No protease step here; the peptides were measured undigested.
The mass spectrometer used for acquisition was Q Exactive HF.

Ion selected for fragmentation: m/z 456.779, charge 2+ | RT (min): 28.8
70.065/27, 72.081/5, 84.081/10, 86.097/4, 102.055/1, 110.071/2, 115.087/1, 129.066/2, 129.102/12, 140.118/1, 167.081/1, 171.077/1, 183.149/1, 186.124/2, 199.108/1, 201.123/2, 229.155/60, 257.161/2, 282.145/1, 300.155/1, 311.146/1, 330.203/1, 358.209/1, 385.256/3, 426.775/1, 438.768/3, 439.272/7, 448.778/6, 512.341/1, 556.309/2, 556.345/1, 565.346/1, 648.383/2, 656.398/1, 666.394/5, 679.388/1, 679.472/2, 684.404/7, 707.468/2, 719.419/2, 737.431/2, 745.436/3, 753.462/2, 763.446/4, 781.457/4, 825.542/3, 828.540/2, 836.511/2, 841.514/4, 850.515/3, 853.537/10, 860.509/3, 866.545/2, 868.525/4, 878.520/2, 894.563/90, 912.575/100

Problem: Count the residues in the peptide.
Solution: Number of residues: 9.

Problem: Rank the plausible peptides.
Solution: AGKKPTTPL [confident, 99%]

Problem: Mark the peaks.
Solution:
P immonium	70.065
K-NH3 immonium	84.081
L/I immonium	86.097
b2	129.066
y2	229.155
b3	257.161
int(PTT-H2O)	282.145
int(PTT)	300.155
y3	330.203
b4	385.256
b6-H2O	565.346
y6	656.398
b7-H2O	666.394
b7	684.404
a8	753.462
b8-H2O	763.446
b8	781.457
y8	841.514

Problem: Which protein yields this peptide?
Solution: B-cell linker protein (BLNK, Q8WV28, Homo sapiens), residues 248 to 256.

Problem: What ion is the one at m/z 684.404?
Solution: m/z 684.404: b7, the first 7 residues (AGKKPTT), charge 1+.

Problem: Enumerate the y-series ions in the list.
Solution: y2, y3, y6 and y8.

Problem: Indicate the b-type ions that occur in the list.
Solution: b2, b3, b4, b7 and b8.